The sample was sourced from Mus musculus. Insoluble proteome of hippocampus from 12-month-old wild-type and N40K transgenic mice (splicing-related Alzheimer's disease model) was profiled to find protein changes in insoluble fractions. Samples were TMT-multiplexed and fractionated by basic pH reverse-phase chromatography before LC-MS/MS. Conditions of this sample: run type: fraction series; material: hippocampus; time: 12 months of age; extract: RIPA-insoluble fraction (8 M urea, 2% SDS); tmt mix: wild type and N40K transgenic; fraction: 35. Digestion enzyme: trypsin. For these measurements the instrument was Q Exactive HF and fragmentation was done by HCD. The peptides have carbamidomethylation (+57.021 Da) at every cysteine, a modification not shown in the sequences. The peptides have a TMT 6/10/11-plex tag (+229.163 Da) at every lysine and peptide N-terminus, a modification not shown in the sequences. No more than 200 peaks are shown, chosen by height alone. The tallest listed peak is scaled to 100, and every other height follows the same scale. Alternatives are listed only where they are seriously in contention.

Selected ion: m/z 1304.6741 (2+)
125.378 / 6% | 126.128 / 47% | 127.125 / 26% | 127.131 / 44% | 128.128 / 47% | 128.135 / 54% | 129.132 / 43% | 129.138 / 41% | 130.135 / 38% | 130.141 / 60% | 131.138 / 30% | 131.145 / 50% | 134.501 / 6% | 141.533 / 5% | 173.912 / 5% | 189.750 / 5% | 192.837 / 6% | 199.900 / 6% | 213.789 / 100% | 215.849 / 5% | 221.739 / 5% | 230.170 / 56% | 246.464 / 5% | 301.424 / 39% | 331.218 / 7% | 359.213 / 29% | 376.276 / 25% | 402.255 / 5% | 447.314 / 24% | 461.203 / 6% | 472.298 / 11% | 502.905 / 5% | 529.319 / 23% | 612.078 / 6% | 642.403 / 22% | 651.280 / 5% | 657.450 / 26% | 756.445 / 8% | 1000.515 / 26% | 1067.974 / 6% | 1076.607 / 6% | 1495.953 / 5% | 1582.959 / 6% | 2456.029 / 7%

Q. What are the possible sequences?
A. EIGINEDQFQEACTSPLAK - 99%

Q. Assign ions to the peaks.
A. 126.13 [reporter], 127.13 [reporter], 127.13 [reporter], 128.13 [reporter], 128.14 [reporter], 129.13 [reporter], 129.14 [reporter], 130.14 [reporter], 130.14 [reporter], 131.14 [reporter], 131.15 [reporter], 230.17 [cleaved tag], 331.22 [a1], 359.21 [b1], 376.28 [y1], 447.31 [y2], 472.30 [b2], 529.32 [b3], 642.40 [b4], 657.45 [y4], 756.45 [b5], 1000.52 [b7], 1076.61 [y8]